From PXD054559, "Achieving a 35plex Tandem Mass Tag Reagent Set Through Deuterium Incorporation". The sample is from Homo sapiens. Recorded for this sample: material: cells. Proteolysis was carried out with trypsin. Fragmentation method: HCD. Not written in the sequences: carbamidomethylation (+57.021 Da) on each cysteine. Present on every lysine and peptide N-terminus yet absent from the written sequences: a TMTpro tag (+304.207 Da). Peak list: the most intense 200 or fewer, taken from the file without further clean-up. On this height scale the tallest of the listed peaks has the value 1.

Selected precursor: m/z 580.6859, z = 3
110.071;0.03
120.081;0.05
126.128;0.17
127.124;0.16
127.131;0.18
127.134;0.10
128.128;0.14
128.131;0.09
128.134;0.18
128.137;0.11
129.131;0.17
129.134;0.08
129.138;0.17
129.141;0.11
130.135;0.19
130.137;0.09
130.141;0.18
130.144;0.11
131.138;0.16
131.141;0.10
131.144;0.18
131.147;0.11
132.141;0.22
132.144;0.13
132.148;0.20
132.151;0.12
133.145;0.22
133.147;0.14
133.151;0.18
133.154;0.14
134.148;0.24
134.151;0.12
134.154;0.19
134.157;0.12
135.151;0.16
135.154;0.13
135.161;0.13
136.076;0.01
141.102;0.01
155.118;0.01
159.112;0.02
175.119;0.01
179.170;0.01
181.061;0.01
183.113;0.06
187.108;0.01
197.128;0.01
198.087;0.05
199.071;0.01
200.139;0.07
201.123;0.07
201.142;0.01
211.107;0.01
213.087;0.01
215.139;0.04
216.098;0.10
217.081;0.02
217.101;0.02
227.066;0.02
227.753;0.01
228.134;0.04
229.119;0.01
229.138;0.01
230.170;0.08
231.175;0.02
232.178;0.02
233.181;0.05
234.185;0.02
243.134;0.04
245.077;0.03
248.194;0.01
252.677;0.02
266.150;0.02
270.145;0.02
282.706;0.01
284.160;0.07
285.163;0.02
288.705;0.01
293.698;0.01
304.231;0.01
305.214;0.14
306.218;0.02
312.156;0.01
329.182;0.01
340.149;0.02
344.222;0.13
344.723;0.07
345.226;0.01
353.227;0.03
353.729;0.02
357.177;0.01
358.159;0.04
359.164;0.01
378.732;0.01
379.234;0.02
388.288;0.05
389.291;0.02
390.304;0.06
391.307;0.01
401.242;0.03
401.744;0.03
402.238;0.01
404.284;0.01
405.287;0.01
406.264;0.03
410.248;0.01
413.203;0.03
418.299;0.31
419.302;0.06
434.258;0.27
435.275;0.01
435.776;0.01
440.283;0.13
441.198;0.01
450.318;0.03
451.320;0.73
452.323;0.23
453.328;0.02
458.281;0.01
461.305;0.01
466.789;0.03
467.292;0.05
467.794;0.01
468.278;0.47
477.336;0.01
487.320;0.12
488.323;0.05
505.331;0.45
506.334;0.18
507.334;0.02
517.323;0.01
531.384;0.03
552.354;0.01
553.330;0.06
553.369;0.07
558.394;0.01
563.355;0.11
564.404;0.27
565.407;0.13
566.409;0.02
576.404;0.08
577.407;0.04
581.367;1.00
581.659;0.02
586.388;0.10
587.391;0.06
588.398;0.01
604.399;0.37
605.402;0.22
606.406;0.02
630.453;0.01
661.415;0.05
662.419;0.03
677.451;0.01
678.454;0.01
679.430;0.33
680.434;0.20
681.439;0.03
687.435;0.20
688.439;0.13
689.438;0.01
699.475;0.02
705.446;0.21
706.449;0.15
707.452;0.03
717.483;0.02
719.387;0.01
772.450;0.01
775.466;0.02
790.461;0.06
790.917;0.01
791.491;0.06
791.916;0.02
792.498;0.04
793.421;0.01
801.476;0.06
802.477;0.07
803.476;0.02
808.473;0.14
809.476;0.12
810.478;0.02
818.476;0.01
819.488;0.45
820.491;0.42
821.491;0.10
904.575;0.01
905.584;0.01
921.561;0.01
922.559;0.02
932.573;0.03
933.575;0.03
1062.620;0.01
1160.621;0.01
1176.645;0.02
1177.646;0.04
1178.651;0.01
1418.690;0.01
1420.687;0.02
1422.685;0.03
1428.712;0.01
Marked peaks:
  451.320 y1 +K
  564.404 y2 +L
  282.706 y2^2
  679.430 y3 +D
  808.473 y4 +E
  921.561 y5 +L
  418.299 b1 +L
  505.331 b2 +S
  604.399 b3 +V
  705.446 b4 +T
  819.488 b5 +N
  932.573 b6 +L
  1176.645 b8 +ED
  661.415 y3-H2O
  790.461 y4-H2O
  487.320 b2-H2O
  586.388 b3-H2O
  687.435 b4-H2O
  801.476 b5-H2O
  390.304 a1
  477.336 a2
  576.404 a3
  677.451 a4
  791.491 a5
  904.575 a6
  159.112 SV-CO internal
  183.113 VT-H2O internal
  187.108 SV internal
  198.087 TN-H2O internal
  200.139 NL-CO internal
  201.123 VT internal
  215.139 LE-CO internal
  216.098 TN internal
  217.081 ED-CO internal
  227.066 ED-H2O internal
  228.134 NL internal
  229.119 DL internal
  243.134 LE internal
  245.077 ED internal
  329.182 TNL internal
  340.149 LED-H2O internal
  357.177 NLE internal
  358.159 LED internal
  305.214 whole tag
  126.128 reporter
  127.124 reporter
  127.131 reporter
  127.134 reporter
  128.128 reporter
  128.131 reporter
  128.134 reporter
  128.137 reporter
  129.131 reporter
  129.134 reporter
  129.138 reporter
  129.141 reporter
  130.135 reporter
  130.137 reporter
  130.141 reporter
  130.144 reporter
  131.138 reporter
  131.141 reporter
  131.144 reporter
  131.147 reporter
  132.141 reporter
  132.144 reporter
  132.148 reporter
  132.151 reporter
  133.145 reporter
  133.147 reporter
  133.151 reporter
  133.154 reporter
  134.148 reporter
  134.151 reporter
  134.154 reporter
  134.157 reporter
  135.151 reporter
  135.154 reporter
  135.161 reporter
  201.142 NL-CO internal M+1
  217.101 TN internal M+1
  229.138 NL internal M+1
  306.218 whole tag M+1
  359.164 LED internal M+1
  391.307 a1 M+1
  419.302 b1 M+1
  452.323 y1 M+1
  453.328 y1 M+2
  488.323 b2-H2O M+1
  506.334 b2 M+1
  507.334 b2 M+2
  565.407 y2 M+1
  566.409 y2 M+2
  577.407 a3 M+1
  587.391 b3-H2O M+1
  588.398 b3-H2O M+2
  605.402 b3 M+1
  606.406 b3 M+2
  662.419 y3-H2O M+1
  678.454 a4 M+1
  680.434 y3 M+1
  681.439 y3 M+2
  688.439 b4-H2O M+1
  689.438 b4-H2O M+2
  706.449 b4 M+1
  707.452 b4 M+2
  792.498 a5 M+1
  809.476 y4 M+1
  810.478 y4 M+2
  820.491 b5 M+1
  821.491 b5 M+2
  905.584 a6 M+1
  933.575 b6 M+1
Leading candidate: LSVTNLEDLK - 99%
Modified residues: only the fixed ones
Precursor error: +1.9 ppm
Intensity explained: 77%
Source protein: Diacylglycerol lipase-beta (DAGLB, Q8NCG7)
Residues: 500-509
Protein's organism: Homo sapiens
Precursor neutral mass: 1739.036 Da
Order not shown by the fragments: none